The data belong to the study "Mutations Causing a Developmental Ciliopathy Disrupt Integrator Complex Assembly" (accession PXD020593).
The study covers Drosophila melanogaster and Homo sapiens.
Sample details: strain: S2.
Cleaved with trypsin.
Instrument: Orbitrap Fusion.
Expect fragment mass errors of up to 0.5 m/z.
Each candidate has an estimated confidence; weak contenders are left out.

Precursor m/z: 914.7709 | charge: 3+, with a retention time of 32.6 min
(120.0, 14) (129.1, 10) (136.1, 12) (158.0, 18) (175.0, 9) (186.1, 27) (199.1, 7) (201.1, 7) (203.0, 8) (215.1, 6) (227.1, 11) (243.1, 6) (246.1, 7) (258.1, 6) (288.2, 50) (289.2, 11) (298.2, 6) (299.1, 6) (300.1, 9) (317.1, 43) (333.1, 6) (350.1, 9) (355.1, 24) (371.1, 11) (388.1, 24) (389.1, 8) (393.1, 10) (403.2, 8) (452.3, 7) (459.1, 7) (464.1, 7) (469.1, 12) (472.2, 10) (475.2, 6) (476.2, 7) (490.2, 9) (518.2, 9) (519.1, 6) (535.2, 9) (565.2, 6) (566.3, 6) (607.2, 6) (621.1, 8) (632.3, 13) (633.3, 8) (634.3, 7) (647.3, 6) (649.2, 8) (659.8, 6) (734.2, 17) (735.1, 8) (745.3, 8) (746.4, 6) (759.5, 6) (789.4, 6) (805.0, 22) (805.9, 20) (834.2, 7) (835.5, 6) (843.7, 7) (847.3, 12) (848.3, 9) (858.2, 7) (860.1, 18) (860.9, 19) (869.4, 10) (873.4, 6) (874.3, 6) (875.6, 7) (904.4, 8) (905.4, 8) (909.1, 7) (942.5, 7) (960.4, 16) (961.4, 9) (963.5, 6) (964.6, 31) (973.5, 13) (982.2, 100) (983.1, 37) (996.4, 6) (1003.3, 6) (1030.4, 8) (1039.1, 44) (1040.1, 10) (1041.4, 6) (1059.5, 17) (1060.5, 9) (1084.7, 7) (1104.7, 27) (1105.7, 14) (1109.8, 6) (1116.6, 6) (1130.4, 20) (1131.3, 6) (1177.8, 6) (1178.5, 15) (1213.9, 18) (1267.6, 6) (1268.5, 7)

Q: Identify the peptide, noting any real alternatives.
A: NAMAFMNPEQPLMHAVIISEDDIR
Probability: 99%
Runners-up: none

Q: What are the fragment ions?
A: 120.0 [immonium F]; 158.0 [a2 or y1-NH3]; 175.0 [y1]; 186.1 [b2]; 288.2 [y2]; 299.1 [b3-H2O]; 300.1 [b3-NH3]; 317.1 [b3]; 371.1 [b4-NH3]; 388.1 [b4]; 389.1 [b4 M+1]; 403.2 [y3]; 518.2 [y4]; 535.2 [b5]; 647.3 [y5]; 734.2 [y6]; 735.1 [y6 M+1]; 805.0 [y14++]; 847.3 [y7 or y22-H2O+++]; 860.1 [y15-H2O++]; 869.4 [y15++]; 942.5 [y8-H2O]; 960.4 [y8]; 961.4 [y8 M+1]; 982.2 [y17++]; 1039.1 [y18++]; 1059.5 [y9]; 1060.5 [y9 M+1]; 1104.7 [y19++]; 1130.4 [y10]; 1131.3 [y10 M+1]; 1178.5 [y20++]; 1213.9 [y21++]; 1267.6 [y11]